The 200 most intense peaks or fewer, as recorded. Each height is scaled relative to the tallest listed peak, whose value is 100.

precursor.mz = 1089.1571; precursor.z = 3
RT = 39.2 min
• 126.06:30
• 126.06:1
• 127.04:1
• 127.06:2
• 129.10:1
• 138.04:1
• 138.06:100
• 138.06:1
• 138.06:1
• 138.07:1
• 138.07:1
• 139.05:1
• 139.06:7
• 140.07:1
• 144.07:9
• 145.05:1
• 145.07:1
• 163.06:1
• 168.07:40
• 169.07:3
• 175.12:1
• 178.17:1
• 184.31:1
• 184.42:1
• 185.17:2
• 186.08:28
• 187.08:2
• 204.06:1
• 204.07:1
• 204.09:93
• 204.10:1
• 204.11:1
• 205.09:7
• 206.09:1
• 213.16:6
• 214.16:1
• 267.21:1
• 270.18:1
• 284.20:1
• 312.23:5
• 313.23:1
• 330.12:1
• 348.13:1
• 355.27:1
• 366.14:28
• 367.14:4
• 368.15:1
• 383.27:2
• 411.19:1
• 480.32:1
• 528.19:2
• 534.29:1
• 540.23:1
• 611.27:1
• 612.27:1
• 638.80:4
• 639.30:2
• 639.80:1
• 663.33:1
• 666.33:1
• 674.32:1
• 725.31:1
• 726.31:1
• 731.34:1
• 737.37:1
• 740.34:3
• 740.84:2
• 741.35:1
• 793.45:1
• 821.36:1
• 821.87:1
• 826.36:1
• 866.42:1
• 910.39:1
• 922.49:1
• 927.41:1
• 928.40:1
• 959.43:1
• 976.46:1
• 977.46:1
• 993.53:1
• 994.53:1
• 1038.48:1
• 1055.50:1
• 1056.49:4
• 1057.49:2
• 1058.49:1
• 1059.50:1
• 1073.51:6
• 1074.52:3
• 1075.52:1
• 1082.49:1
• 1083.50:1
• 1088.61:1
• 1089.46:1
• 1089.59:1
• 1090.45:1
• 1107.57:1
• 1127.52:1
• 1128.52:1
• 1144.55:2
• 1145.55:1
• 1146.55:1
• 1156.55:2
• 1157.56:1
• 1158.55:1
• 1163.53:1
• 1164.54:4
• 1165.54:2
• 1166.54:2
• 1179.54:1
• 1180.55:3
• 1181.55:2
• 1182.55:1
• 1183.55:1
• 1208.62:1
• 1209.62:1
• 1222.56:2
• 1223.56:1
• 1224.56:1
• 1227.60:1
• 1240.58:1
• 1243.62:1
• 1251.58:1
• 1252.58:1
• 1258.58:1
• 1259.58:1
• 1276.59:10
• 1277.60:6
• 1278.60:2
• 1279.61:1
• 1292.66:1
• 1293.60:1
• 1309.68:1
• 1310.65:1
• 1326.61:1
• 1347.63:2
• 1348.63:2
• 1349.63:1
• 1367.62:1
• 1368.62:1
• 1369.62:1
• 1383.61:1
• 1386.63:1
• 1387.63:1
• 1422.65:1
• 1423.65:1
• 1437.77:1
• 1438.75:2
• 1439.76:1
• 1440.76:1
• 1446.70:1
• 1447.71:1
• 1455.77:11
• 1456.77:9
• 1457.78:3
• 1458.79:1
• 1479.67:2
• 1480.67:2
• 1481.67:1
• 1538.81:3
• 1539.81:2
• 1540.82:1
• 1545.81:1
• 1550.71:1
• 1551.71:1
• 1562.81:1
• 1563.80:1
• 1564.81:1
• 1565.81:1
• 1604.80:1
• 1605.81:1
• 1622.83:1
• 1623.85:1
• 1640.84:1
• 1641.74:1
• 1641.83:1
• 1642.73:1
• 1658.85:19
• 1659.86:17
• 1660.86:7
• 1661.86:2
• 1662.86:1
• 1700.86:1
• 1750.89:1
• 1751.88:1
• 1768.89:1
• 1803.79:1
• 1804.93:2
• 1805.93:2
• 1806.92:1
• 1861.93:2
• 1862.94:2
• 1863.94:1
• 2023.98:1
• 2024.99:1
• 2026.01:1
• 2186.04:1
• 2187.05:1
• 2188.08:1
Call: VLVAPPSEEAN[+1809.6661]TTK
Posterior probability: 90%
Modifications: an N-glycan of composition HexNAc5Hex4Fuc1 on N11
Elemental formula: C133H221N21O72
Calculated mass: 3264.4277 Da
Error: +6.6 ppm
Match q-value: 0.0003
Species: Mus musculus
Stretches of unproven order: V1-L2, P5-K14
Peak assignments: ox HexNAc fragment at 138.06, ox HexNAc at 204.09, ox HexNAc-2H2O at 168.07, ox HexNAc-H2O at 186.08, ox HexHexNAc at 366.14, Y1 at 1658.85, Y1 isotope at 1659.86, Y0 at 1455.77, ox HexNAc fragment at 144.07, Y0 isotope at 1456.77, ox HexNAc isotope at 205.09, Y1 2nd isotope at 1660.86, y10 at 1073.51, b2 at 213.16, b3 at 312.23, y10-NH3 at 1056.49, ox HexHexNAc isotope at 367.14, ox HexNAc-2H2O isotope at 169.07, y10 isotope at 1074.52, Y0 2nd isotope at 1457.78, Y1 3rd isotope at 1661.86, y10-NH3 isotope at 1057.49, ox HexNAc-H2O isotope at 187.08, a2 at 185.17, Y1+Fuc at 1804.93, b4 at 383.27, Y1+Fuc isotope at 1805.93, Y2 at 1861.93, y11 at 1144.55, ox Hex2HexNAc at 528.19, Y2 isotope at 1862.94, internal PPSEEA at 611.27, Y1+Fuc 2nd isotope at 1806.92, Y0 3rd isotope at 1458.79, internal PPSEE at 540.23, internal LVA at 284.20, Y2 2nd isotope at 1863.94, ox HexNAc 2nd isotope at 206.09, b3 isotope at 313.23, y11 isotope at 1145.55, a4 at 355.27, y10 2nd isotope at 1075.52, internal PPSE at 411.19, b2 isotope at 214.16, y10-NH3 2nd isotope at 1058.49, ox HexHexNAc 2nd isotope at 368.15, ox HexNAc fragment isotope at 145.07, internal PPSEEA isotope at 612.27, y1-H2O at 129.10, y10-NH3 3rd isotope at 1059.50

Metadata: Sample conditions: organism: Mus musculus; material: brain; treatment: sialidase. The peptides come from proteins digested with trypsin. Setup: Orbitrap Fusion Lumos, HCD.